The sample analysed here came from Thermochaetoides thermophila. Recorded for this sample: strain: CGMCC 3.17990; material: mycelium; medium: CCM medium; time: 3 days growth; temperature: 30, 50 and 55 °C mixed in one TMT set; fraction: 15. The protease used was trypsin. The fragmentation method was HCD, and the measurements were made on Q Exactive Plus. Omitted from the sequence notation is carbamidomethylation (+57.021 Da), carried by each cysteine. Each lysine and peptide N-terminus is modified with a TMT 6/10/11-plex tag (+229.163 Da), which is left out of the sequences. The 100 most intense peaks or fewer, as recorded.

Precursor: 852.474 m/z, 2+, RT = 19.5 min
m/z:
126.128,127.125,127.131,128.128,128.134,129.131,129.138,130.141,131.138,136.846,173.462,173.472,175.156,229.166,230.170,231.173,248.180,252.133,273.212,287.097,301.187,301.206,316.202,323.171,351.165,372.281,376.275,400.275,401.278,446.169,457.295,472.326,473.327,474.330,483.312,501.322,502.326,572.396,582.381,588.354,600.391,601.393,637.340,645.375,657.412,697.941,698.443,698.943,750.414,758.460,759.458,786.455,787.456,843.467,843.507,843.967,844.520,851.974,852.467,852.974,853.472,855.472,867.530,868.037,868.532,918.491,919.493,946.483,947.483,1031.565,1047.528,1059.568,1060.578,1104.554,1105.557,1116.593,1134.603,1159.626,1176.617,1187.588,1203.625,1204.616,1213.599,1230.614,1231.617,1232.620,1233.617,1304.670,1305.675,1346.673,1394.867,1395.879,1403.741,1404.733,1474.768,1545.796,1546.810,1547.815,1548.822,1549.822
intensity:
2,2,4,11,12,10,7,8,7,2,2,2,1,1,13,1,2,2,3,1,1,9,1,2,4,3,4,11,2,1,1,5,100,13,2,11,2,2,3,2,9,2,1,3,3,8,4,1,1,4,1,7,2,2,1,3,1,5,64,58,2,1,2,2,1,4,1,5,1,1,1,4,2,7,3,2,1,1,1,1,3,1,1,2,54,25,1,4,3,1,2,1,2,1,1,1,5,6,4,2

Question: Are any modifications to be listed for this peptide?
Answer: None to report.

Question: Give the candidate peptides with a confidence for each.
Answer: AVTVGECLGDPK
Confidence: secure
Alternative assignments: n/a

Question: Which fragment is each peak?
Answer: y2 = 473.327, precursor++ = 852.467, precursor++ M+1 = 852.974, b10 = 1231.617, b10 M+1 = 1232.620, y2 M+1 = 474.330, cleaved tag = 230.170, reporter ion = 128.134, b3 = 501.322, reporter ion = 128.128, b2 = 400.275, reporter ion = 129.131, b4 = 600.391, b1 = 301.206, reporter ion = 130.141, reporter ion = 131.138, reporter ion = 129.138, y8 = 1104.554, b6 = 786.455, b7 = 946.483, y6 = 918.491, y10 = 1304.670, y5 = 758.460, reporter ion = 127.131, y1 = 376.275, b8 = 1059.568, y4 = 645.375, b4-H2O = 582.381, b5 = 657.412, a2 = 372.281, precursor-NH3++ = 843.967, a1 = 273.212, y8 M+1 = 1105.557, y10 M+1 = 1305.675, y9 = 1203.625, reporter ion = 126.128, b9 = 1116.593, reporter ion = 127.125, b4 M+1 = 601.393, b6 M+1 = 787.456, a4 = 572.396, y11 = 1403.741, precursor++ M+2 = 853.472, b8 M+1 = 1060.578, precursor-H2O++ = 843.467, y3 = 588.354, b3 M+1 = 502.326, b2 M+1 = 401.278, b3-H2O = 483.312, b10-H2O = 1213.599, y11 M+1 = 1404.733, b7 M+1 = 947.483, y6 M+1 = 919.493, b10 M+2 = 1233.617, y7 = 1047.528, cleaved tag M+1 = 231.173, y5 M+1 = 759.458, int(VGEC) = 446.169

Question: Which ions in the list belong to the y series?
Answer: y1, y2, y3, y4, y5, y6, y7, y8, y9, y10 and y11.

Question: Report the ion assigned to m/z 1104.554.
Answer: mz=1104.554; ion=y8; description=the last 8 residues (GECLGDPK), charge 1+

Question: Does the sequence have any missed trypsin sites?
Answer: No missed sites.